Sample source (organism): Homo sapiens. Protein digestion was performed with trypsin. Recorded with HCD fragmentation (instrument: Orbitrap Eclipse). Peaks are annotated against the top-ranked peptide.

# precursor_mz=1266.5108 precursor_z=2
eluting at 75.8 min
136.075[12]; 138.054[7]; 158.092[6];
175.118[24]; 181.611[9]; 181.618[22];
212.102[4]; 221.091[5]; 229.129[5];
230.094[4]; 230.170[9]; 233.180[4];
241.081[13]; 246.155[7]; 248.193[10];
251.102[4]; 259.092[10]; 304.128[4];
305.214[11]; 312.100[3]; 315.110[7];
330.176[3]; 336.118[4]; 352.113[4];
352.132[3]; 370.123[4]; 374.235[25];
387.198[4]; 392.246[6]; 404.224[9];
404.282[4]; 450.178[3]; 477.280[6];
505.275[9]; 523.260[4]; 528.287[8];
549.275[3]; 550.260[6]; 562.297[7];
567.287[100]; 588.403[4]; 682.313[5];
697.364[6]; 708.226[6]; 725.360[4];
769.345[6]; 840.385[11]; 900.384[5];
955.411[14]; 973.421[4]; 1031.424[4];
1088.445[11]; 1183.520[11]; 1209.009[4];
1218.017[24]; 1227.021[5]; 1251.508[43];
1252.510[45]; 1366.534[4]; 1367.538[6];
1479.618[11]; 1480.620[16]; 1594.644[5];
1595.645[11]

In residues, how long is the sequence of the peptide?
19 residues long.

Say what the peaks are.
y1 +R at 175.12, y2 +A at 246.16, y4 +GT at 404.22, y5 +Y at 567.29, y6 +D at 682.31, y7 +S at 769.35, y8 +M at 900.38, y9 +M at 1031.42, y10 +G at 1088.45, y11 +Y at 1251.51, y12 +D at 1366.53, y13 +L at 1479.62, y14 +D at 1594.64, y1-NH3 at 158.09, y2-NH3 at 229.13, y3-NH3 at 330.18, y4-NH3 at 387.20, y5-H2O at 549.28, y5-NH3 at 550.26, b2-H3PO4 at 505.28, b3-H3PO4 at 562.30, b4-H3PO4 at 725.36, b5-H3PO4 at 840.39, b6-H3PO4 at 955.41, b8-H3PO4 at 1183.52, int(GY) at 221.09, int(GYD) at 336.12, int(MGY) at 352.13, Y immonium at 136.08, cleaved tag at 305.21, y11 isotope at 1252.51, y12 isotope at 1367.54, y13 isotope at 1480.62

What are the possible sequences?
1. [TMTpro]-S[Phospho]MGYDDLDYGMMSDYGTAR, 0.99

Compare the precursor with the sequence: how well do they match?
Since the calculated m/z is 1266.5081, the error works out to +2.1 ppm.

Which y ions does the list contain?
y1, y2, y4, y5, y6, y7, y8, y9, y10, y11, y12, y13 and y14.

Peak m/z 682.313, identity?
Ion: y6. m/z: 682.313. Corresponds to the last 6 residues (DYGTAR), charge 1+.

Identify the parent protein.
Catenin delta-1 (CTNND1, O60716), residues 288 to 306.